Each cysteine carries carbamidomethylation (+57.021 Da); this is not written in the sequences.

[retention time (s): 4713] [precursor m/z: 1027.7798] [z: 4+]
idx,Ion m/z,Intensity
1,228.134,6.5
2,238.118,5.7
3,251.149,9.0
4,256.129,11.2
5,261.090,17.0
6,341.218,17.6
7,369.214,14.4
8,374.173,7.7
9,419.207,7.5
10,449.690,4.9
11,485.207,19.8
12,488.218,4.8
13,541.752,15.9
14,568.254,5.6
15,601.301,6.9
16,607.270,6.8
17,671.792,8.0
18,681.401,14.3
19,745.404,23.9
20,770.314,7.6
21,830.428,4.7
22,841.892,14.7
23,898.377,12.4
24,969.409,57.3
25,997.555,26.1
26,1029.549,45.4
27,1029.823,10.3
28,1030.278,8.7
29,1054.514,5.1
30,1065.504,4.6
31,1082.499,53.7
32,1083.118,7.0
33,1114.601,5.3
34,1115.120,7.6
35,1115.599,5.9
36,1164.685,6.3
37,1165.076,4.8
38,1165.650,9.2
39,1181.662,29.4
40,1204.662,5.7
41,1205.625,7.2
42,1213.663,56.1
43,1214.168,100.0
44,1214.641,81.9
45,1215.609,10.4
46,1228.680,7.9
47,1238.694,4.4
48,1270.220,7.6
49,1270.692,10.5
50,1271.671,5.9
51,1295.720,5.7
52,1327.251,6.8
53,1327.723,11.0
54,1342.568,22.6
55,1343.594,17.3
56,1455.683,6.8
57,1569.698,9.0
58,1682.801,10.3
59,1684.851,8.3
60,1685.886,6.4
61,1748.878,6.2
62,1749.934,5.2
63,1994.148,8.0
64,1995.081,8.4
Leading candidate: HLEGMSDQAIMELNLPTGIPIVYELDQNLKPTKPM[Oxidation]R
Reliability: 90%
Precursor error: +1.4 ppm
Bonds covered: 17 of 35
Source protein: Phosphoglycerate mutase 2 (Pgam2, O70250)
Measured neutral mass: 4107.090 Da
Peak identities:
- int. LN, 228.134
- int. PTG-H2O, 238.118
- b2, 251.149
- int. PTG, 256.129
- int. ME, 261.090
- int. LNL, 341.218
- int. LPTG, 369.214
- int. IME, 374.173
- y3, 419.207
- b8++, 449.690
- b9++, 485.207
- int. MELN, 488.218
- b10++, 541.752
- b5, 568.254
- b11++, 607.270
- b12++, 671.792
- y6-CH4SO, 681.401
- y6, 745.404
- b7, 770.314
- b15++, 841.892
- b8, 898.377
- b9, 969.409
- y17-CH4SO++, 997.555
- y17++, 1029.549
- b20-H2O++, 1065.504
- b10, 1082.499
- y19++, 1114.601
- y10-CH4SO, 1164.685
- y21-CH4SO++, 1181.662
- y21-H2O++, 1204.662
- y21++, 1213.663
- y21++ iso1, 1214.168
- y10, 1228.680
- y22++, 1270.220
- b12, 1342.568
- b13, 1455.683
- b14, 1569.698
- b15, 1682.801
- y14, 1748.878

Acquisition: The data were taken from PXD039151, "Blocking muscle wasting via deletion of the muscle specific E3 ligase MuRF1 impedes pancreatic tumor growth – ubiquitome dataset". This one is from Mus musculus. Sample details: material: tibialis anterior muscle (pooled); extract: diGly (K-ε-GG) ubiquitin remnant peptide enrichment. Peptides were generated by digestion with trypsin. Spectra were acquired by HCD fragmentation; the instrument was Orbitrap Fusion Lumos.